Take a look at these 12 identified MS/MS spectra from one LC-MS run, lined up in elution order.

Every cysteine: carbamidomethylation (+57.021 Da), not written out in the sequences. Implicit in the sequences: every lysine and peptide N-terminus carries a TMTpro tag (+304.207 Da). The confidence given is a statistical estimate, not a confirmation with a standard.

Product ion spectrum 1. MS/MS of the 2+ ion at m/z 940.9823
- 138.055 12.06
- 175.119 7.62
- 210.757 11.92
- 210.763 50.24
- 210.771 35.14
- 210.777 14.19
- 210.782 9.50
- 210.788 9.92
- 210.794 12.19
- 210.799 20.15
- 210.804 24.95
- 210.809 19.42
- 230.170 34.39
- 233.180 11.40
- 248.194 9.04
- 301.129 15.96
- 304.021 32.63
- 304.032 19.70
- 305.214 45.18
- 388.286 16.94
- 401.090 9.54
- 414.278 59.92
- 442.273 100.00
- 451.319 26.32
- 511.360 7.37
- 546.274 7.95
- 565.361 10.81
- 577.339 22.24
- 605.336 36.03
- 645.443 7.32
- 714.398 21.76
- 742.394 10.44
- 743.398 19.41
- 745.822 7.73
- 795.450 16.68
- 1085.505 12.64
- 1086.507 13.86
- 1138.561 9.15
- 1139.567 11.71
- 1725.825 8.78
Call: HYHGGNDTENK isolated at M+1 [99%]
Source protein: Kynureninase (Kynu, P70712)
Protein positions: 374-384
Protein's organism: Rattus norvegicus
Order not fixed by the main ion series: G4-D7, T8-E9
Annotation: whole tag 305.214, a1 414.278, b1 442.273, y1 451.319, y2 565.361, a2 577.339, b2 605.336, a3 714.398, b3 742.394, b3 isotope 743.398, y4 795.450, b7 1085.505, b7 isotope 1086.507, y8 1138.561, y8 isotope 1139.567

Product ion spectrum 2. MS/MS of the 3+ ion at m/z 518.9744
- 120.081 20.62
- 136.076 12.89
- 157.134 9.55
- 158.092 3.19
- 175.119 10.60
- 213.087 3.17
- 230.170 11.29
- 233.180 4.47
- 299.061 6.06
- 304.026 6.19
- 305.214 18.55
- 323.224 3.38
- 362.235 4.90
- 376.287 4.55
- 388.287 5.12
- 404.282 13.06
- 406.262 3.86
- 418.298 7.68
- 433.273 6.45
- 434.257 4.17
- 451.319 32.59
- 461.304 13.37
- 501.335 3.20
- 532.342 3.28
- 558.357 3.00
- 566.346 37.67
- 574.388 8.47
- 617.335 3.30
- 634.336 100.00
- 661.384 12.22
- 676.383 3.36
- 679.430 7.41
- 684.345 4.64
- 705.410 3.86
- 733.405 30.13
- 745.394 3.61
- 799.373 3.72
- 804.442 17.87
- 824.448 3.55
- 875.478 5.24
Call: VDDVAALDK isolated at M+1 [99%]
Source protein: Glycogen phosphorylase, liver form (Pygl, P09811)
Protein positions: 716-724
Protein's organism: Rattus norvegicus
Order not fixed by the main ion series: none
Annotation: whole tag 305.214, a1 376.287, b1 404.282, y1 451.319, y2 566.346, b3 634.336, y3 679.430, a4 705.410, b4 733.405, b5 804.442, b6 875.478

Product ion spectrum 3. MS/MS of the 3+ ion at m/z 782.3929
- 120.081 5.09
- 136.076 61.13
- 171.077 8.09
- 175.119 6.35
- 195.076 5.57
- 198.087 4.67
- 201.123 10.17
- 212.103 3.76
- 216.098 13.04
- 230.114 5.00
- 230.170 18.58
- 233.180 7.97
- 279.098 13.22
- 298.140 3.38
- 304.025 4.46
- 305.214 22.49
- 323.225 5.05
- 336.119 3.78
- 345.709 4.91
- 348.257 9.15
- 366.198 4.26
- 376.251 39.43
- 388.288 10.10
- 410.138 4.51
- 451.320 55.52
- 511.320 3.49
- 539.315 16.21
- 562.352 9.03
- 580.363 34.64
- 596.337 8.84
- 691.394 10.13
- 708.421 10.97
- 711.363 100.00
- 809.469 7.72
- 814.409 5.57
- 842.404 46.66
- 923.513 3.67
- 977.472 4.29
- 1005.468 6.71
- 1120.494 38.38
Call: AYGDMYDLSTNTQEK isolated at M+1 [99%]
Order not fixed by the main ion series: L8-T10
Annotation: imm(Y) 136.076, int TN-H2O 198.087, int LS 201.123, int TQ-H2O 212.103, int TN 216.098, int TQ 230.114, int YD 279.098, whole tag 305.214, int YGD 336.119, y3-H2O++ 345.709, a1 348.257, b1 376.251, int DMY 410.138, y1 451.320, a2 511.320, b2 539.315, y2-H2O 562.352, y2 580.363, b3 596.337, y3-NH3 691.394, y3 708.421, b4 711.363, y4 809.469, a5 814.409, b5 842.404, y5 923.513, a6 977.472, b6 1005.468, b7 1120.494

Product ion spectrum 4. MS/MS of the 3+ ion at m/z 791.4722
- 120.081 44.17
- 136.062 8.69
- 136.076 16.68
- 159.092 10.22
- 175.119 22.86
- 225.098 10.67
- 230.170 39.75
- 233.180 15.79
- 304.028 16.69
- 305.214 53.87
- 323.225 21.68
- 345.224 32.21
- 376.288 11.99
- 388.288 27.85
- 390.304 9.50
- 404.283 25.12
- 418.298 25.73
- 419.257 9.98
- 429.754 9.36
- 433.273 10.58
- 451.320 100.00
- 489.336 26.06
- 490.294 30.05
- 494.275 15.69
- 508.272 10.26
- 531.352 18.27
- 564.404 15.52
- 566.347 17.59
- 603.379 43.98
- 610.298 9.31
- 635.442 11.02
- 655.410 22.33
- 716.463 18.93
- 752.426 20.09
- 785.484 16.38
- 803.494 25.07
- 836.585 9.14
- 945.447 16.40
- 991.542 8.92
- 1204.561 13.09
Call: VKPQPSFQVWDK isolated at M+1 [99%]
Source protein: Beta-galactoside alpha-2,6-sialyltransferase 1 (St6gal1, P13721)
Protein positions: 84-95
Protein's organism: Rattus norvegicus
Order not fixed by the main ion series: P3-Q4, P5-V9
Annotation: imm(F) 120.081, imm(W) 159.092, whole tag 305.214, a1 376.288, b1 404.283, y1 451.320, b4++ 531.352, y2 566.347, y3 752.426, b2 836.585

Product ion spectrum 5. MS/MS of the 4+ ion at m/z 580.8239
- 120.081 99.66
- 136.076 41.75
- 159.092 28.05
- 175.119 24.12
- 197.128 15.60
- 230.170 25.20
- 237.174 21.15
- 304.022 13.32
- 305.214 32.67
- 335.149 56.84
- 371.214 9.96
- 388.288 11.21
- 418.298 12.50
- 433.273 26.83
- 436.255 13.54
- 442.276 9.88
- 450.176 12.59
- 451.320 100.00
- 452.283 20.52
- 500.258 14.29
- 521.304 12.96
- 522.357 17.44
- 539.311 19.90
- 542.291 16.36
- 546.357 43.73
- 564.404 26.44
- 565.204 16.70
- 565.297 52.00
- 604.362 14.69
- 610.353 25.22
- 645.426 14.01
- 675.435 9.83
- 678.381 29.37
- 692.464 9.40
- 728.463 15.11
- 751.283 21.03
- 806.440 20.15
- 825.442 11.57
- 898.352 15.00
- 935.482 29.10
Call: GALVTVGQLSCYDQAK isolated at M+2 [90%]
Source protein: Mitochondrial dicarboxylate carrier (Slc25a10, O89035)
Protein positions: 170-185
Protein's organism: Rattus norvegicus
Order not fixed by the main ion series: G1-A2, T5-Q14
Annotation: imm(Y) 136.076, whole tag 305.214, b2 433.273, y1 451.320, y2 522.357, b3 546.357, b4 645.426, b5-H2O 728.463

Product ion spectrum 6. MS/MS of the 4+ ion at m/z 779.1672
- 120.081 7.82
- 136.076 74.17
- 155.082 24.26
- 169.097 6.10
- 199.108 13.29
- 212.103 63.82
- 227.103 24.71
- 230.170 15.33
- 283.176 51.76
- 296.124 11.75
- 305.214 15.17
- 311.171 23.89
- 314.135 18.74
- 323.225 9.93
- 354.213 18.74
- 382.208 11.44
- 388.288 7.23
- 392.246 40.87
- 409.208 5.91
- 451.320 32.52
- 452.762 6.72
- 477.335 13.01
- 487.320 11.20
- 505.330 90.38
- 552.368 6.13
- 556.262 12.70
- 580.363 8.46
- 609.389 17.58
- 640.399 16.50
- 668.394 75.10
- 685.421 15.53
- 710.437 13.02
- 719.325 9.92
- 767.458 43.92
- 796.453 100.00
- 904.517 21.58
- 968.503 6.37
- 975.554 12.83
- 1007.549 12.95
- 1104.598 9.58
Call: SLYQPGGVAPESLEYIEAHGTGTK isolated at M+1 [99%]
Source protein: Fatty acid synthase (Fasn, P12785)
Protein positions: 275-298
Protein's organism: Rattus norvegicus
Order not fixed by the main ion series: P5-G7, V8-A9, P10-I16
Annotation: imm(Y) 136.076, int PG 155.082, int AP 169.097, int PE-CO 199.108, int PGG 212.103, int PE 227.103, int PES-H2O 296.124, whole tag 305.214, int PGGV 311.171, int PES 314.135, int PGGVA 382.208, b1 392.246, y1 451.320, y6++ 452.762, a2 477.335, b2-H2O 487.320, b2 505.330, y2 552.368, int PESLE 556.262, y3 609.389, a3 640.399, b3 668.394, y4 710.437, int PESLEY 719.325, y5 767.458, b4 796.453, y6 904.517, y15++ 968.503, y7 975.554, b7 1007.549, y8 1104.598

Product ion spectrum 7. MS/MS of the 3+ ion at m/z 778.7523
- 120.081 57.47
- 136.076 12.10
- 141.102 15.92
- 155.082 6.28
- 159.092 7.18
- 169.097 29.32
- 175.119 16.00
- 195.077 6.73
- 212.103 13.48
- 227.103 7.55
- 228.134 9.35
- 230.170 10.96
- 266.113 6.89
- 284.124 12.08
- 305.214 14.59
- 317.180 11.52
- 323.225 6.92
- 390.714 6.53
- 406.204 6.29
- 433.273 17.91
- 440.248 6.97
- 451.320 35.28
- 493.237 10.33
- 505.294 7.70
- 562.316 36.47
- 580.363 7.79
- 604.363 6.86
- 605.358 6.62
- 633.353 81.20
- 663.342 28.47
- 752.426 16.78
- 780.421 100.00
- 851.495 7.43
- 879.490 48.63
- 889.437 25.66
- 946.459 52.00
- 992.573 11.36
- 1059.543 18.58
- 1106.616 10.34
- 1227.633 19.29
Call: QEAFVLNPAIGPEGLSGSSR isolated at M+1 [99%]
Source protein: Glucokinase regulatory protein (Gckr, Q07071)
Protein positions: 240-259
Protein's organism: Rattus norvegicus
Order not fixed by the main ion series: P8-A9, P12-E13, G14-L15, G17-S19
Annotation: imm(F) 120.081, int PA-CO 141.102, int GP 155.082, int PA 169.097, y1 175.119, int NP 212.103, int PE 227.103, int LN 228.134, int GPE-H2O 266.113, int GPE 284.124, whole tag 305.214, y4 406.204, b1 433.273, y5 493.237, b2 562.316, a3 605.358, b3 633.353, y7 663.342, a4 752.426, b4 780.421, a5 851.495, b5 879.490, y9 889.437, y10 946.459, b6 992.573, y11 1059.543, b7 1106.616, y13 1227.633

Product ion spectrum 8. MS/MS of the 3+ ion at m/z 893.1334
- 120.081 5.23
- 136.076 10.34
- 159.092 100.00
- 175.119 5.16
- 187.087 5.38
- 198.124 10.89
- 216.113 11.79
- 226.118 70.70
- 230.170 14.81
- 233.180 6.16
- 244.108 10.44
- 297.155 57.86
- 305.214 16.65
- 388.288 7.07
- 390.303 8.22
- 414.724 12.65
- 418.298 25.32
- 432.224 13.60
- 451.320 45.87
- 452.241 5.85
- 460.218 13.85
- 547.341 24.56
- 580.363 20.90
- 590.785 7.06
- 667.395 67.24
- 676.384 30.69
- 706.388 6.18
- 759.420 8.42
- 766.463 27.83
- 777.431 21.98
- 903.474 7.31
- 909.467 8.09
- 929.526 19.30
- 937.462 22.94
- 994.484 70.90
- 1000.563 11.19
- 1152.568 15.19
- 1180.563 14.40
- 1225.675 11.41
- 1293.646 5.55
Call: LEETCGWLSAPQAYVSEK isolated at M+1 [99%]
Source protein: 1,4-alpha-glucan branching enzyme (Gbe1, A0A0G2JTB2)
Protein positions: 615-632
Protein's organism: Rattus norvegicus
Order not fixed by the main ion series: S9-A10, P11-Q12
Annotation: imm(Y) 136.076, imm(W) 159.092, int PQ-CO 198.124, int GW-CO 216.113, int PQ 226.118, int GW 244.108, int APQ 297.155, whole tag 305.214, a1 390.303, b1 418.298, y1 451.320, int PQAY 460.218, b2 547.341, y2 580.363, y3 667.395, b3 676.384, b4-H2O 759.420, y4 766.463, b4 777.431, a5 909.467, y5 929.526, b5 937.462, b6 994.484, y6 1000.563, a7 1152.568, b7 1180.563, y8 1225.675, b8 1293.646

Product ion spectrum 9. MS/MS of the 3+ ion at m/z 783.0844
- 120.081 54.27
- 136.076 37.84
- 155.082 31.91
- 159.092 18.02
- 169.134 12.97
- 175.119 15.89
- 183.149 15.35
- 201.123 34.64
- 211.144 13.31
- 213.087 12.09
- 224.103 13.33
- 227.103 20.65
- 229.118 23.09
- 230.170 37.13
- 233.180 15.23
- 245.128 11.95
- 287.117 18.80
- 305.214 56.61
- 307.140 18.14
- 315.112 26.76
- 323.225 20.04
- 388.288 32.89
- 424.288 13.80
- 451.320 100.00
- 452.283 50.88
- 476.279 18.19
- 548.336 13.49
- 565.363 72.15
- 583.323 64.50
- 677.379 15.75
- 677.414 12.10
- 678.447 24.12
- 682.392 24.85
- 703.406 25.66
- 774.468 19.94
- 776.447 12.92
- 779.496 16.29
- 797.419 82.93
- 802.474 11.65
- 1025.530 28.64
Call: FMVDIDLDPGCTLNK isolated at M+1 [99%]
Order not fixed by the main ion series: I5-D6, L7-C11
Annotation: imm(F) 120.081, int PG 155.082, int DI-CO 201.123, int DP 213.087, int DI 229.118, whole tag 305.214, int PGC 315.112, a1 424.288, y1 451.320, b1 452.283, y2-NH3 548.336, y2 565.363, b2 583.323, y3 678.447, b3 682.392, y4 779.496, b4 797.419, b6 1025.530

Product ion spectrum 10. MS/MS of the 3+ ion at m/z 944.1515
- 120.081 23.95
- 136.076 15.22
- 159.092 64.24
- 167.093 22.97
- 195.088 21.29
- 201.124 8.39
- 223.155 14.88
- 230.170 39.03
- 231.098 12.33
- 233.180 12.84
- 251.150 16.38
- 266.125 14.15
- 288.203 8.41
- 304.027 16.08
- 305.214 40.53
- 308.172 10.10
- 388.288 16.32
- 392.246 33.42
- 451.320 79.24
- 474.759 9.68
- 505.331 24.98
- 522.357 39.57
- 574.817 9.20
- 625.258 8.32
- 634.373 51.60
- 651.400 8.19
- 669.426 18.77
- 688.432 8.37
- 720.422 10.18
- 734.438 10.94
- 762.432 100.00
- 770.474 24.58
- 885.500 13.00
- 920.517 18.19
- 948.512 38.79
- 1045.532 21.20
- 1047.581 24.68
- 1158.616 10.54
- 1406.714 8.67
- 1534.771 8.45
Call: SLEQWVTEEAGHLCDTFAK isolated at M+1 [99%]
Source protein: Cytochrome P450 2D26 (Cyp2d26, P10634)
Protein positions: 151-169
Protein's organism: Rattus norvegicus
Order not fixed by the main ion series: T7-E9, A10-G11
Annotation: imm(F) 120.081, imm(W) 159.092, int GH-CO 167.093, int GH 195.088, int VT 201.124, int HL-CO 223.155, int TE 231.098, int HL 251.150, int AGH 266.125, whole tag 305.214, int GHL 308.172, b1 392.246, y1 451.320, b2 505.331, y2 522.357, b3 634.373, y3 669.426, a4 734.438, b4 762.432, y4 770.474, y5 885.500, a5 920.517, b5 948.512, y6 1045.532, b6 1047.581, y7 1158.616, b9 1406.714, b11 1534.771

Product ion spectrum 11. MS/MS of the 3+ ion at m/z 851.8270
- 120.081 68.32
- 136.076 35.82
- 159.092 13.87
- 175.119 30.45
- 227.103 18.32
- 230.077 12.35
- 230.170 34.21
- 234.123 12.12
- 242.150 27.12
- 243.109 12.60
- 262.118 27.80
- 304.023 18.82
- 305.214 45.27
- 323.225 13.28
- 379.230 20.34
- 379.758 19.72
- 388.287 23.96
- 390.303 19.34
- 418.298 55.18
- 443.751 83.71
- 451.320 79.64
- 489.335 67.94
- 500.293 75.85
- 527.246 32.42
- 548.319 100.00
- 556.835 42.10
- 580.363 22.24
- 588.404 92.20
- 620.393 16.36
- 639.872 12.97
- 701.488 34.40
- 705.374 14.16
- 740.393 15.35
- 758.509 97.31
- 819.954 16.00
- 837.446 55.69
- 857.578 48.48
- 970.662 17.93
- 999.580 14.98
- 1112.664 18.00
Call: LAVIGVLQNFNIQPCEK isolated at M+2 [98%]
Source protein: Cytochrome P450 3A18 (Cyp3a18, Q64581)
Protein positions: 454-470
Protein's organism: Rattus norvegicus
Order not fixed by the main ion series: Q8-Q13
Annotation: imm(F) 120.081, int NF-CO 234.123, int LQ 242.150, int QN 243.109, int NF 262.118, whole tag 305.214, a1 390.303, b1 418.298, y1 451.320, b2 489.335, y2 580.363, b3 588.404, b4 701.488, y3 740.393, b5 758.509, y4 837.446, b6 857.578, b7 970.662

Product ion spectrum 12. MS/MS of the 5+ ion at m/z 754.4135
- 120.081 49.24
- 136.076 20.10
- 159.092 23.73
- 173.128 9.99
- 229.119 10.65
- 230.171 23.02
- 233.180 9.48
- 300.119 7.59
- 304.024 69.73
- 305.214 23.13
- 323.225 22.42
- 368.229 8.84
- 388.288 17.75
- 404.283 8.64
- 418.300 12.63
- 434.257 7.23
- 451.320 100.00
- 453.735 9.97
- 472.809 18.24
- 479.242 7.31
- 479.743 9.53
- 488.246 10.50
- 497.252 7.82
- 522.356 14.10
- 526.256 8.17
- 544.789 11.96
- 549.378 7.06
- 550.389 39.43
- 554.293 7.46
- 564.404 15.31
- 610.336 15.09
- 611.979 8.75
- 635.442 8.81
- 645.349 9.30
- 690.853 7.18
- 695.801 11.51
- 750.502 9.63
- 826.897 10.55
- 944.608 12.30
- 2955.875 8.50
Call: EHTFSSLLCASDAELSETLSLLLPPTVVK isolated at M+2 [90%]
Order not fixed by the main ion series: H2-S5, C9-D12, A13-L23, T26-V27
Annotation: imm(F) 120.081, whole tag 305.214, b1 434.257, y1 451.320, b5++ 453.735, y6++ 472.809, b6-H2O++ 488.246, b6++ 497.252, b7-H2O++ 544.789, y2 550.389, b8++ 610.336, y4 750.502, b12++ 826.897, y6 944.608

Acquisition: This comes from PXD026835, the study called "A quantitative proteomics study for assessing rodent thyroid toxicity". The sample was prepared from Rattus norvegicus. Conditions of this sample: strain: Wistar (RjHan:WI), male; material: liver; fraction: 2. Digestion protease: trypsin. Which instrument and fragmentation? Q Exactive HF and HCD.